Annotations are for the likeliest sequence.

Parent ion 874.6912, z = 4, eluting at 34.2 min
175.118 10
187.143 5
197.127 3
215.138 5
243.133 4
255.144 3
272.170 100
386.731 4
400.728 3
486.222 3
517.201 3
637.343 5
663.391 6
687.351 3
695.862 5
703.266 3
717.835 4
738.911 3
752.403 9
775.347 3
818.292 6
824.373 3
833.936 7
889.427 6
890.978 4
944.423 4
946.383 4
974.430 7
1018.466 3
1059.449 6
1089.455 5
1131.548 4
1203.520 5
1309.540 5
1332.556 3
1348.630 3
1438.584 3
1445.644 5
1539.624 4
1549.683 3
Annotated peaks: 175.118 is y1; 272.170 is y2; 974.430 is y8; 1089.455 is y9; 663.391 is b6; 400.728 is b7++; 695.862 is b13++; 752.403 is b14++; 833.936 is b15++; 255.144 is y2-NH3; 687.351 is b13-NH3++; 215.138 is int(LE-CO); 243.133 is int(LE); 517.201 is int(HTYD)
First choice: KINIGHHLFGESGLYILEGSIKN[Deamidated]GEHTYDPR
ID confidence: 90%
Modified residues: deamidation on N23 | Molecular formula: C157H239N43O48 | Precursor mass error: -6.5 ppm | Explained intensity: 62% | Bond coverage: 9 of 30 | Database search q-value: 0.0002 | From protein: Pirin domain protein (Fjoh_3490, A5FE66) | Position in protein: 186-216 | Protein's organism: Flavobacterium johnsoniae | Observed mass: 3494.736 Da | Stretches of unproven order: K1-H6, L8-G13, I16-K22, G24-D29

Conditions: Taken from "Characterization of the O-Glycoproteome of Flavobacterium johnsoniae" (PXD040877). Biological source: Flavobacterium johnsoniae UW101. Recorded for this sample: strain: UW101; material: soluble fraction; extract: SDS-PAGE gel bands, trypsin digest. Protease for the digest: trypsin. Source instrument: Orbitrap Fusion Lumos.